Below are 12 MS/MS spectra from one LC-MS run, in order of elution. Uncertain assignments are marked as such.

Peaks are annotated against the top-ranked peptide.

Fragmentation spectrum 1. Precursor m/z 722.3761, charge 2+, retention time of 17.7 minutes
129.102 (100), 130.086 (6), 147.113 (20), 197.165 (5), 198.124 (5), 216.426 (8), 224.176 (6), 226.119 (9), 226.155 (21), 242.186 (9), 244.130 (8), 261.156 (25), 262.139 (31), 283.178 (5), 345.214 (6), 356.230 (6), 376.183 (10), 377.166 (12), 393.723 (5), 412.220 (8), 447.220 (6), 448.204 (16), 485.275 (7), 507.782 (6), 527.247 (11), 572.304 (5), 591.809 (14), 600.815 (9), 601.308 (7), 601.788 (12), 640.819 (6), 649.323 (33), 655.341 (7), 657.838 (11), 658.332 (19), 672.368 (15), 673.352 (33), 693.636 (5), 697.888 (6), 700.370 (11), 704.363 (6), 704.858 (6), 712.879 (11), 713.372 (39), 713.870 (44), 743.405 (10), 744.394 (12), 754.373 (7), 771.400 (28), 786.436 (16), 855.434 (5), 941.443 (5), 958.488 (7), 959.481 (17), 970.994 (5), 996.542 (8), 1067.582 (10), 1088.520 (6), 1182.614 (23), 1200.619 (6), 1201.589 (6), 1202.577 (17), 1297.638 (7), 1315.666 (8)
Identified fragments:
147.11,y1 +K
262.14,y2 +N[Deamidated]
377.17,y3 +D
448.20,y4 +A
673.35,y6 +PK
744.39,y7 +A
959.48,y9 +SQ
1088.52,y10 +E
1202.58,y11 +N
601.79,y11++
1315.67,y12 +L
658.33,y12++
242.19,b2 +KL
356.23,b3 +N
485.28,b4 +E
572.30,b5 +S
700.37,b6 +Q
771.40,b7 +A
996.54,b9 +PK
1067.58,b10 +A
1182.61,b11 +D
591.81,b11++
1297.64,b12 +N[Deamidated]
649.32,b12++
129.10,y1-H2O
130.09,y1-NH3
244.13,y2-H2O
655.34,y6-H2O
224.18,b2-H2O
754.37,b7-NH3
640.82,b12-NH3++
672.37,a6
743.41,a7
713.37,precursor-H2O++
713.87,precursor-NH3++
226.16,internal-PK
412.22,internal-PKAD
527.25,internal-PKADN[Deamidated]
Candidates, best first: {"KLNESQAPKADN[Deamidated]K": "99%"}
PTMs: deamidation on N12
Elemental formula: C60H102N18O23
Organism: Staphylococcus aureus

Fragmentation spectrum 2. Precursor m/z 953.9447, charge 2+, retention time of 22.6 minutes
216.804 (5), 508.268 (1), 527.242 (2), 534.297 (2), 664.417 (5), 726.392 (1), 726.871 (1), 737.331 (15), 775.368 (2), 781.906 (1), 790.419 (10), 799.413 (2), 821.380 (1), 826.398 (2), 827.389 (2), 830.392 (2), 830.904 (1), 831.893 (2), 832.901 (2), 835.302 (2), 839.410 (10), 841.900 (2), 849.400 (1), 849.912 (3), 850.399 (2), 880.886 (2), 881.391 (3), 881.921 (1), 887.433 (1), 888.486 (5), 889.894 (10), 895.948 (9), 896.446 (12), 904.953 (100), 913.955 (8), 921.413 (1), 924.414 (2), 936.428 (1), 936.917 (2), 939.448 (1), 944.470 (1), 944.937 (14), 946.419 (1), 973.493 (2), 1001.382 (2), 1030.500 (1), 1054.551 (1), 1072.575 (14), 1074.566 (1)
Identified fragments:
534.30,y5
888.49,y9
1072.58,y11 +PS
775.37,y15++
839.41,y17++ +GA
835.30,b9
880.89,b19++
1054.55,y11-H2O
726.39,y15-H3PO4++
790.42,y17-H3PO4++
830.39,y17-H2O++
830.90,y17-NH3++
737.33,b9-H3PO4
921.41,b11-H3PO4
1001.38,b11-H2O
831.89,b19-H3PO4++
904.95,precursor-H3PO4++
944.94,precursor-H2O++
881.39,b19++ isotope
Candidates, best first: {"GGDGAPRGS[Phospho]PSPASVSSGRK": "85%", "something else": "15%"}
PTMs: phosphorylation on S9
Elemental formula: C73H124N27O31P
Organism: Mus musculus

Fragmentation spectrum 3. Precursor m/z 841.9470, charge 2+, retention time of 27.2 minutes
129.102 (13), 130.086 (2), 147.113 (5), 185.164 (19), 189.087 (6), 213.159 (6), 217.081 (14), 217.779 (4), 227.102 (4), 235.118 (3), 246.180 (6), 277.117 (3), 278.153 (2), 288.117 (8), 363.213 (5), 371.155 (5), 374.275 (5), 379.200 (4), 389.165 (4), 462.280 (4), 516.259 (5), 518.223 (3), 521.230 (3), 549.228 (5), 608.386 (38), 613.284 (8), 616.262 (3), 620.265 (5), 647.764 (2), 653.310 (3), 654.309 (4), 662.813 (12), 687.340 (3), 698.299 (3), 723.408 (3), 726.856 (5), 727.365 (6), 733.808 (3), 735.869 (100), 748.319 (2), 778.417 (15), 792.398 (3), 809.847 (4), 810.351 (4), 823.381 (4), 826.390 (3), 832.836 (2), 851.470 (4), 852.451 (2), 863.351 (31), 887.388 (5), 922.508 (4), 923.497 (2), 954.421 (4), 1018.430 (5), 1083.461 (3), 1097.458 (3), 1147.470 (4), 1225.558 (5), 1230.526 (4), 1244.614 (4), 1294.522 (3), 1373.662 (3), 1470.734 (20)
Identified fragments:
147.11,y1 +K
246.18,y2 +V
374.28,y3 +K
608.39,y5 +PH
723.41,y6 +D
851.47,y7 +Q
922.51,y8 +A
1373.66,y13
687.34,y13++
1470.73,y14 +P
735.87,y14++
213.16,b2 +VI
129.10,y1-H2O
130.09,y1-NH3
726.86,y14-H2O++
185.16,a2
227.10,internal-PE
235.12,internal-PH
363.21,internal-PHK
462.28,internal-PHKV
549.23,internal-PEN[Ammonia-loss]GPA
Candidates, best first: {"VIPEN[Ammonia-loss]GPAAQDPHKVK": "70%", "something else": "30%"}

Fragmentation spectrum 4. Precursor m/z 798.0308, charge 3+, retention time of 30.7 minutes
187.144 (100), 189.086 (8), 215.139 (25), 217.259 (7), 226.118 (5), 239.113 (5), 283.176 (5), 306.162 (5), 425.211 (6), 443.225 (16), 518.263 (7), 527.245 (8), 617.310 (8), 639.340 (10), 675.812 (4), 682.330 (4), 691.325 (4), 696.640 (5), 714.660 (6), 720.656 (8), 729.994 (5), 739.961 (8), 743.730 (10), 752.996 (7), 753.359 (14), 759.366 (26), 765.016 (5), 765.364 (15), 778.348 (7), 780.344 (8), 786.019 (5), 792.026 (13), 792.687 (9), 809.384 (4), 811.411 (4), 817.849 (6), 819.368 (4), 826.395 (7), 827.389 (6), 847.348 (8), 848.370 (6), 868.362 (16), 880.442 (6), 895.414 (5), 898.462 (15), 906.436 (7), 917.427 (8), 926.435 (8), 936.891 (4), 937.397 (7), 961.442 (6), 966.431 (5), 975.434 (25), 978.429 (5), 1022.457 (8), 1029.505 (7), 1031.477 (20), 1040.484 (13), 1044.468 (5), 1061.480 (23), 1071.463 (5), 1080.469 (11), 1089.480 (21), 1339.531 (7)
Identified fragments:
306.16,y3 +TSV
443.23,y4 +H
639.34,y6 +PV
898.46,y9 +SAT
518.26,y10++ +H
617.31,y12++ +PT
1089.48,y21++
215.14,b2 +TI
975.43,b19++
425.21,y4-H2O
880.44,y9-H2O
1040.48,y21-H3PO4++
1080.47,y21-H2O++
1061.48,b11-H3PO4
1339.53,b13-H2O
817.85,b16-H2O++
868.36,b17-H2O++
926.44,b19-H3PO4++
966.43,b19-H2O++
187.14,a2
765.36,precursor-H3PO4+++
792.03,precursor-H2O+++
189.09,internal-TS
239.11,internal-TH
Candidates, best first: {"TISSSSERGSS[Phospho]PTHSATPVHTSV": "45%", "TISSSSERGS[Phospho]SPTHSATPVHTSV": "10%", "TISSS[Phospho]SERGSSPTHSATPVHTSV": "10%", "TISSSS[Phospho]ERGSSPTHSATPVHTSV": "5%", "something else": "30%"}
Same sequence; the site is what is uncertain.

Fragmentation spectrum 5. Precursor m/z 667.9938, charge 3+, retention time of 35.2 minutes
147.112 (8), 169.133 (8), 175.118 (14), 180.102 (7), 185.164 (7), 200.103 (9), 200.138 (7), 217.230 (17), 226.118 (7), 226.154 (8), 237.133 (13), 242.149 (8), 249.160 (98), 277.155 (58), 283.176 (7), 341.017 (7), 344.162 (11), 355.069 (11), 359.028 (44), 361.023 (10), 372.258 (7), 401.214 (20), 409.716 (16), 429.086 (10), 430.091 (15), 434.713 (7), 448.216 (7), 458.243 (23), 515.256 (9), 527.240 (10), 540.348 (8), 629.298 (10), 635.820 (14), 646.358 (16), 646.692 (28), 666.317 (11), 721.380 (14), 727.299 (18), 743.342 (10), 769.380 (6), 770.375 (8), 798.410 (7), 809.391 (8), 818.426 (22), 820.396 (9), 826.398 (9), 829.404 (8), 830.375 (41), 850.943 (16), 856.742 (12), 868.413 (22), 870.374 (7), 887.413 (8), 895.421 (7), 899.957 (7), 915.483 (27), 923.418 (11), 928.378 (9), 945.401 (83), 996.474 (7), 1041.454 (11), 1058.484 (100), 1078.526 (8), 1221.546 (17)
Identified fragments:
175.12,y1 +R
721.38,y6
818.43,y7 +P
409.72,y7++
915.48,y8 +P
458.24,y8++
727.30,b5
923.42,b7 +PV
895.42,a7
Candidates, best first: {"M[Oxidation]QHWQPVYPPPSHPQR via the M+1 peak": "55%", "MQHW[Oxidation]QPVYPPPSHPQR via the M+1 peak": "10%", "something else": "35%"}
Same sequence; the site is what is uncertain.

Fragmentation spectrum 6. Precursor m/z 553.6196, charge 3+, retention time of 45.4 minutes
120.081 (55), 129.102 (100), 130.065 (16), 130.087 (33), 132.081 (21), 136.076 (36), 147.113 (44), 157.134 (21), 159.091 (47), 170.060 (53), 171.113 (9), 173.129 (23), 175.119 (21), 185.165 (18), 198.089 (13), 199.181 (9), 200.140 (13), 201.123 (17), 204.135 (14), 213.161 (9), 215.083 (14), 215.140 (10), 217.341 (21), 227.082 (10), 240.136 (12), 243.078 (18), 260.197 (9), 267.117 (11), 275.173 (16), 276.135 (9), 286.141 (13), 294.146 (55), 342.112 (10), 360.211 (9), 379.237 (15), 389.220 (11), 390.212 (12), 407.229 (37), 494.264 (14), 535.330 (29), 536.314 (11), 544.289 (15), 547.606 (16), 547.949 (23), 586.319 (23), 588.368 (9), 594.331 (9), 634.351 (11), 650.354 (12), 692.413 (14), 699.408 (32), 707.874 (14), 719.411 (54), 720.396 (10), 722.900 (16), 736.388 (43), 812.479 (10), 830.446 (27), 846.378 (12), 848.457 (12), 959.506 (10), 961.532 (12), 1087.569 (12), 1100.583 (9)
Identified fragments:
147.11,y1 +K
204.14,y2 +G
275.17,y3 +A
959.51,y8
1087.57,y9 +Q
544.29,y9++
650.35,y11++ +LV
707.87,y12++ +D
736.39,y13++ +G
129.10,y1-H2O
130.09,y1-NH3
547.61,precursor-NH3+++
286.14,internal-GDL
136.08,imm Y
159.09,imm W
Candidates, best first: {"WGDLVQVERYHAGK via the M+1 peak": "99%"}
PTMs: none
Elemental formula: C75H112N22O21
Organism: Mus musculus

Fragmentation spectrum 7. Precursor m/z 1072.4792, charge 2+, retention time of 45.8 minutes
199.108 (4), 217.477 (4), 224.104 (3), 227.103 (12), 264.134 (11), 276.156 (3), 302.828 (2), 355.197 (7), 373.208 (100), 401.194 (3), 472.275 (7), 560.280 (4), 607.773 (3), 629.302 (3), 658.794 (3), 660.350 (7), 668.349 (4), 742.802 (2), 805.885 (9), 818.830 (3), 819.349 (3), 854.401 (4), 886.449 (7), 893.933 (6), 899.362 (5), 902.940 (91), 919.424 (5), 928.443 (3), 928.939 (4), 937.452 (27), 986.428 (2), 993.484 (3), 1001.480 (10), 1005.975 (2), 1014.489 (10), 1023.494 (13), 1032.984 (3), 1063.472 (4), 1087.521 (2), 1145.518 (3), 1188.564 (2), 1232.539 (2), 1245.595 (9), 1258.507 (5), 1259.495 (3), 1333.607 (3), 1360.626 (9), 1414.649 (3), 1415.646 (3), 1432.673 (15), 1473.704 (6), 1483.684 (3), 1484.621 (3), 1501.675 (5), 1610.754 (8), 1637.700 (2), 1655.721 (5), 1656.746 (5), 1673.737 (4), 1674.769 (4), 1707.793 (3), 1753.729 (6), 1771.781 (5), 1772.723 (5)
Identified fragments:
276.16,y2 +EK
373.21,y3 +P
472.28,y4 +V
660.35,y6 +ST
886.45,y8 +PE
1087.52,y10 +SN
1188.56,y11 +T
1245.60,y12 +G
1360.63,y13 +D
1473.70,y14 +L
1610.75,y15 +H
805.89,y15++
1707.79,y16 +P
854.40,y16++
902.94,y17++ +P
986.43,y18++ +S[Phospho]
899.36,b8
1258.51,b12
1484.62,b14 +PE
742.80,b14++
1771.78,b17 +STV
355.20,y3-H2O
893.93,y17-H2O++
937.45,y18-H3PO4++
629.30,b13-H3PO4++
1753.73,b17-H2O
1023.49,precursor-H3PO4++
1063.47,precursor-H2O++
199.11,internal-PE-CO
227.10,internal-PE
560.28,internal-PPHLD
Candidates, best first: {"ATS[Phospho]PPHLDGTSNPESTVPEK": "99%"}
PTMs: phosphorylation on S3
Elemental formula: C87H139N24O37P
Organism: Mus musculus

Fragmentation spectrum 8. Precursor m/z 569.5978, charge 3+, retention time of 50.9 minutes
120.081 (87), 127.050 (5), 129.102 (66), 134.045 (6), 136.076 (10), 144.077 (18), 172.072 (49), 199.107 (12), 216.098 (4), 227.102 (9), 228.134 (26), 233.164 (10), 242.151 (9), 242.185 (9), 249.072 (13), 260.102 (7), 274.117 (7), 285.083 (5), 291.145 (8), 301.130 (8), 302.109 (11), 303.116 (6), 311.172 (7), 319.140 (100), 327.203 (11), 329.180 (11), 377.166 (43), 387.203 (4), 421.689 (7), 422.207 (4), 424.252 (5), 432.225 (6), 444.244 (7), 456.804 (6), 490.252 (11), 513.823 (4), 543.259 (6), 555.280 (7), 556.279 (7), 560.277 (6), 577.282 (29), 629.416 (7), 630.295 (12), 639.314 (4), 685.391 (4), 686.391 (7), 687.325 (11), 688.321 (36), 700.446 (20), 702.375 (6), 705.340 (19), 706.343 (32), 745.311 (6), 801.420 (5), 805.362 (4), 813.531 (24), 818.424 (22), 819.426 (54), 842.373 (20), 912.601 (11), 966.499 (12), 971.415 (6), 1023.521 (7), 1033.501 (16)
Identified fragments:
543.26,y5
630.30,y6 +S
745.31,y7 +D
842.37,y8 +P
421.69,y8++
971.42,y9 +E
805.36,y14++
227.10,b2 +PE
688.32,y12-H2O++
199.11,a2
120.08,imm F
Candidates, best first: {"PESFFKEPDSGSHSR": "85%", "something else": "15%"}
PTMs: none
Elemental formula: C74H107N21O26
Organism: Mus musculus

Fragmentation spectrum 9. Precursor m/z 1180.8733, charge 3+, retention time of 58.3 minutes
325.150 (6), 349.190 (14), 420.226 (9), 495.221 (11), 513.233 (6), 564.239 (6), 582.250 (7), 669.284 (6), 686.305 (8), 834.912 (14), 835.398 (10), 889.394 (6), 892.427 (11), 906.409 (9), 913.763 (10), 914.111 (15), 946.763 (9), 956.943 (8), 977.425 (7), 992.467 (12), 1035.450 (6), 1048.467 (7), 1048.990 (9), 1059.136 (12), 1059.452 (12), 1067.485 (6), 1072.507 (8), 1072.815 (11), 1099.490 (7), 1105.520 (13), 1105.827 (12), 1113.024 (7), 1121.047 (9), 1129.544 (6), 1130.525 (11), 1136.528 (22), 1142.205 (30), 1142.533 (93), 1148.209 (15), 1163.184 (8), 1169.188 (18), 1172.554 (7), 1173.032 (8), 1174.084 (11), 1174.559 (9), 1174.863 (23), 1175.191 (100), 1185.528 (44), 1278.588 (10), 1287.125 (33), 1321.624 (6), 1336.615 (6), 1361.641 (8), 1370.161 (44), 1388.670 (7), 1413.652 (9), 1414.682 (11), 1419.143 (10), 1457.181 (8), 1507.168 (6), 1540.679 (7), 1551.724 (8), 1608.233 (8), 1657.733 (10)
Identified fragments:
349.19,y3 +MAK
420.23,y4 +A
977.43,y9
1048.47,y10 +A
1185.53,y11 +H
1413.65,y13 +LD
834.91,y15++ +RV
892.43,y16++ +D
956.94,y17++ +E
992.47,y18++ +A
1048.99,y19++ +L
1174.08,y21++ +HL
1287.13,y23++ +PE
1419.14,y25++ +PS[Phospho]
1121.05,b20++
1278.59,y23-NH3++
1321.62,y24-H3PO4++
1361.64,y24-H2O++
1370.16,y25-H3PO4++
1457.18,y27-H3PO4++
1608.23,y30-H3PO4++
325.15,b3-NH3
513.23,b5-NH3
686.31,b7-H2O
1540.68,b14-NH3
1129.54,b21-H3PO4++
1148.21,precursor-H3PO4+++
1174.86,precursor-H2O+++
1175.19,precursor-NH3+++
Candidates, best first: {"QVNSTSSPS[Phospho]PEHLLAEDRVLDHAEENNAAMAK": "95%"}
PTMs: phosphorylation on S9
Elemental formula: C143H231N44O57PS
Organism: Mus musculus

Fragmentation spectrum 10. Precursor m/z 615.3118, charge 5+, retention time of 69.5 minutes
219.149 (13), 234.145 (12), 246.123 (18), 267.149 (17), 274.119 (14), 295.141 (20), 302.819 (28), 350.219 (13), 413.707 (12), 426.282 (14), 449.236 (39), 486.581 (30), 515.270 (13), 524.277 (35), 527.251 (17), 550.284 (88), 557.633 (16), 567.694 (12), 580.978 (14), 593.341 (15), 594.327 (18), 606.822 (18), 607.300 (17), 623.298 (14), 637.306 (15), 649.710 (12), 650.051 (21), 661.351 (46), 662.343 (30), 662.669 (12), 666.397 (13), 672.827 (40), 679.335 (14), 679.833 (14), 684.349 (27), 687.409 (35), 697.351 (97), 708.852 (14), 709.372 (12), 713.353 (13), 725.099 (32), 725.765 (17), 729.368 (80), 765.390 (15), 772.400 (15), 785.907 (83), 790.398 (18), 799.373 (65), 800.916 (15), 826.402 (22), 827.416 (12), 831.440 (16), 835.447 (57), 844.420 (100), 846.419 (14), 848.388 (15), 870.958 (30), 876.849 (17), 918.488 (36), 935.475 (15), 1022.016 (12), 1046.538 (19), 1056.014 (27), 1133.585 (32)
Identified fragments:
234.15,y2 +SK
449.24,y5 +GSA
550.28,y6 +T
697.35,y7 +F
844.42,y8 +F
350.22,b3 +IVH
637.31,b12++
672.83,b13++ +A
729.37,b14++ +L
486.58,b14+++
785.91,b15++ +L
524.28,b15+++
835.45,b16++ +V
870.96,b17++ +A
580.98,b17+++
935.48,b18++ +E
679.34,y7-H2O
826.40,y8-H2O
413.71,y8-H2O++
1056.01,b21-H2O++
Candidates, best first: {"IVHFSVGHDGSHALLVAEDGSVFFTGSASK via the M+1 peak": "90%"}
PTMs: none
Elemental formula: C138H207N37O43
Organism: Mus musculus

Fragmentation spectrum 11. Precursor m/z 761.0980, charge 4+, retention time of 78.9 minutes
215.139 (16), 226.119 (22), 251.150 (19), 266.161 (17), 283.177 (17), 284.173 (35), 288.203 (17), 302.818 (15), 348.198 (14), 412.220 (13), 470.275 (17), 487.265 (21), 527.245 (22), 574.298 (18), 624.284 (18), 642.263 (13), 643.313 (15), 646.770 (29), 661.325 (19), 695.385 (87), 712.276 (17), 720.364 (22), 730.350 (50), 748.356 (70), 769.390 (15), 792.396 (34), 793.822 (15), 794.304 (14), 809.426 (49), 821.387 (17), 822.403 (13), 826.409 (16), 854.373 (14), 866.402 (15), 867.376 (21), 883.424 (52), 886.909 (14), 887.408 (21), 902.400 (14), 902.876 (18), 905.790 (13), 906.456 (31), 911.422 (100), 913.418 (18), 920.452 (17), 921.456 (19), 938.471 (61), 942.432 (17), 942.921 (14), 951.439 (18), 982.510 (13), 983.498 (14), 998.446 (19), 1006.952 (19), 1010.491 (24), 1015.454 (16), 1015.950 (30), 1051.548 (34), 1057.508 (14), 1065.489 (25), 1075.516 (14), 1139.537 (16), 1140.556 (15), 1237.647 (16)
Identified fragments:
284.17,y2 +HK
470.28,y4 +SV
695.39,y6 +PQ
348.20,y6++
809.43,y7 +N
938.47,y8 +E
1051.55,y9 +L
1237.65,y10 +W
487.27,b5
574.30,b6 +S
661.33,b7 +S
748.36,b8 +S
911.42,b9 +Y
1010.49,b10 +V
1139.54,b11 +E
646.77,b12++ +E[Cation:Al]
793.82,b14++ +MY
902.88,b16++ +FA
266.16,y2-H2O
792.40,y7-NH3
920.45,y8-H2O
921.46,y8-NH3
942.92,y15-H2O++
643.31,b7-H2O
730.35,b8-H2O
720.36,a8
883.42,a9
226.12,internal-PQ
412.22,internal-PQSV
Candidates, best first: {"SRSGVSSSYVEEMYFAWLENPQSVHK + an aluminium ion in place of three protons (+23.958 Da) (site open)": "90%"}
Organism: Mus musculus

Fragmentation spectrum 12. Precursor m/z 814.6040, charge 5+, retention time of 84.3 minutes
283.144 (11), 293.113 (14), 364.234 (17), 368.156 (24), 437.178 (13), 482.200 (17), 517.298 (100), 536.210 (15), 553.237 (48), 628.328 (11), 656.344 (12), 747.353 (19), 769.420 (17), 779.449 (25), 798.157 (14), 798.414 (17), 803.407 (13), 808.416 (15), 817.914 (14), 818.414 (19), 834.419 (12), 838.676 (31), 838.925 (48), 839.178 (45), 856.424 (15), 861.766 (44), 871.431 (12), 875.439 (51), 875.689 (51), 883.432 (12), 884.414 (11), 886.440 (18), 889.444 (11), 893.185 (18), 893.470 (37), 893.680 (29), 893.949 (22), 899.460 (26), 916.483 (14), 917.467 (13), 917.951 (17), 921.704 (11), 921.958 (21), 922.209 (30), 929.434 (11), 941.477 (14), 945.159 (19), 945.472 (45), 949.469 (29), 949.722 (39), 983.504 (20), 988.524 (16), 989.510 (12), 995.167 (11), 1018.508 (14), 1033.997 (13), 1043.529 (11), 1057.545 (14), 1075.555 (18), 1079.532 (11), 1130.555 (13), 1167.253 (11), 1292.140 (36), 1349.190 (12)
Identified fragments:
517.30,y5
747.35,y7 +DD
875.44,y8 +K
988.52,y9 +L
1075.56,y10 +S
817.91,y15++
886.44,y16++ +H
1079.53,y19++ +EEQ
1292.14,y23++
861.77,y23+++
899.46,y24+++ +L
945.16,y25+++ +H
1057.55,y10-H2O
941.48,y17-H2O++
368.16,b3-H2O
482.20,b4-H2O
553.24,b5-H2O
364.23,internal-ILH
818.41,y15++ isotope
Candidates, best first: {"EQQNAFYEILHLPNLTEEQHNGFIQSLKDDPSVSK": "40%", "something else": "60%"}

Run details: Sample organism: Mus musculus. Experimental condition: strain: NRAS-mutated mouse melanoma cells; material: cultured melanoma cells; medium: HAM F-12 with 10% fetal bovine serum; extract: anti-ARAF immunoprecipitation, on-bead tryptic digest. Digestion of the proteins employed trypsin. Note that the data were acquired on Q Exactive HF-X with HCD fragmentation.